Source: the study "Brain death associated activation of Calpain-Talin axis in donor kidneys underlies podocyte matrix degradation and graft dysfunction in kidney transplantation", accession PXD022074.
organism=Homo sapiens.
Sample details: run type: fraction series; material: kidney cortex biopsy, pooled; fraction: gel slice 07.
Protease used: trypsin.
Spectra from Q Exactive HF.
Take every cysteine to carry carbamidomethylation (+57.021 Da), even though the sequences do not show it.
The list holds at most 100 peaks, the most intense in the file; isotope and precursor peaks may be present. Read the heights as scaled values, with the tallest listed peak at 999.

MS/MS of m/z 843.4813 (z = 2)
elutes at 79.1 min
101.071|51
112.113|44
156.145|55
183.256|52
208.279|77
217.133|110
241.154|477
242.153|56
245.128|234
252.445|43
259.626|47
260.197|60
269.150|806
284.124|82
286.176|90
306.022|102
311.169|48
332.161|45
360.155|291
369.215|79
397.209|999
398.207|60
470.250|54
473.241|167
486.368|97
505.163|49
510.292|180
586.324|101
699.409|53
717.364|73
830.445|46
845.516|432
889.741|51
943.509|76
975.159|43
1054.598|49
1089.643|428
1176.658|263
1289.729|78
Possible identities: {"[Delta:H(2)C(2)]-IEQLSPFPFDLLLK": 0.85}
Monoisotopic mass: 1684.9440 Da; Bonds covered: 7 of 13; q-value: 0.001; Protein match: 2-oxoglutarate dehydrogenase complex component E1 (OGDH, Q02218); Position in protein: 930-943; Species: Homo sapiens; Observed mass: 1684.948 Da; Residues the ladder does not order: I1-E2, P6-F7, P8-D10, L13-K14
Assigned peaks: imm(Q) = 101.071, a1 = 112.113, int. PF-28 = 217.133, a2 = 241.154, int. PF = 245.128, y2 = 260.197, b2 = 269.150, int. SPF = 332.161, int. PFD = 360.155, a3 = 369.215, b3 = 397.209, int. PFDL = 473.241, y4 = 486.368, b4 = 510.292, int. PFDLL = 586.324, int. PFDLLL = 699.409, int. PFPFDL = 717.364, y7 = 845.516, y9 = 1089.643, y10 = 1176.658, y11 = 1289.729